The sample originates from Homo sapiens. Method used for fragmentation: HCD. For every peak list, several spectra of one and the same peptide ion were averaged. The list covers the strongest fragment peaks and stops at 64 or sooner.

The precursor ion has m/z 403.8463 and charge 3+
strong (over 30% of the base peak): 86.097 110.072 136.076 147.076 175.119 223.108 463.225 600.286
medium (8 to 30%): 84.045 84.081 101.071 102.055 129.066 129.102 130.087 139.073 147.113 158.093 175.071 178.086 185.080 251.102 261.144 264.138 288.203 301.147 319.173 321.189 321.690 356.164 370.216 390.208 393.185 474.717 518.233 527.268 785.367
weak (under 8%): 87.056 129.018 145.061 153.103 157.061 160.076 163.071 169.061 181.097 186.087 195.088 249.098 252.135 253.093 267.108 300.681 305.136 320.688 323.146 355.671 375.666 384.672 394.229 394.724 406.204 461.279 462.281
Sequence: SSSYGQHGSGSR
Confidence: 0.99
Intensity explained: 56%
Bonds covered: 8 of 11
Protein: Hornerin (HRNR, Q86YZ3)
Species: Homo sapiens
Fragment matches: Imm-Q-NH3 at 84.05; Imm-Q at 101.07; Imm-H at 110.07; Imm-Y at 136.08; internal GS at 145.06; a2 at 147.08; b2-H2O at 157.06; y1-NH3 at 158.09; b2 at 175.07; y1 at 175.12; internal GQ at 186.09; internal HG at 195.09; internal SY-CO at 223.11; internal SY at 251.10; y3 at 319.17; internal GQH at 323.15; y7-H2O 2+ at 355.67; y7-NH3 2+ at 356.16; y8-NH3 2+ at 384.67; y8 2+ at 393.19; y4 at 406.20; y5 at 463.23; y9 2+ at 474.72; y10 2+ at 518.23; y6 at 600.29; y8 at 785.37